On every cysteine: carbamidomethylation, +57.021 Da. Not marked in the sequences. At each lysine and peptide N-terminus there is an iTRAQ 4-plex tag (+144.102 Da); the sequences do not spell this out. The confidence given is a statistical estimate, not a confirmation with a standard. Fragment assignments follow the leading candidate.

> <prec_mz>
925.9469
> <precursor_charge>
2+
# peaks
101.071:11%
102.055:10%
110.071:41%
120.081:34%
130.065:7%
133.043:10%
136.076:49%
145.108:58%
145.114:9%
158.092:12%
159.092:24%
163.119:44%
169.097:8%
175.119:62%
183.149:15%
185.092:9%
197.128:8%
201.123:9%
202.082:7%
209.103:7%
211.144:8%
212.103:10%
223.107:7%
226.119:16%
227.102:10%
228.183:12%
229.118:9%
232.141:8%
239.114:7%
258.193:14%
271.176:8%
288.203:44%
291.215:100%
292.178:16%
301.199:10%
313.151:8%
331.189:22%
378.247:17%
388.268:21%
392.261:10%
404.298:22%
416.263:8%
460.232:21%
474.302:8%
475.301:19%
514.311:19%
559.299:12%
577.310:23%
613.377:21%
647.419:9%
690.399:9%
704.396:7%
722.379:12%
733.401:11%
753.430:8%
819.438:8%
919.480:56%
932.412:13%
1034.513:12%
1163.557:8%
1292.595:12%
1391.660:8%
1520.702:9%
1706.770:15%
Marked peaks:
y1	175.119
y2	288.203
y4	474.302
y6	733.401
y7	919.480
y8	1034.513
y9	1163.557
y10	1292.595
y11	1391.660
y12	1520.702
b1	331.189
b2	460.232
b3	559.299
b6	932.412
y1-NH3	158.092
y2-NH3	271.176
immonium E	102.055
immonium C(cam)	133.043
immonium W	159.092
whole tag	145.108
Rank 1: WEVEEDWCVSVLR
Reliability: 99%
Alternative assignments: n/a
Molecular formula: C80[13C]3H123N20[15N]O25S
Protein: Phosphatidylserine lipase ABHD16A (Abhd16a, Q9Z1Q2)
Protein positions: 489-501
Measured neutral mass: 1849.879 Da
Order taken from the database: C8-V9, S10-V11

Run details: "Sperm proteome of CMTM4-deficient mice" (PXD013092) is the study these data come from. The sample was prepared from Mus musculus. The sample: material: sperm; itraq mix: Cmtm4 knockout and wild type. The sample was digested using trypsin. Data were collected on Q Exactive.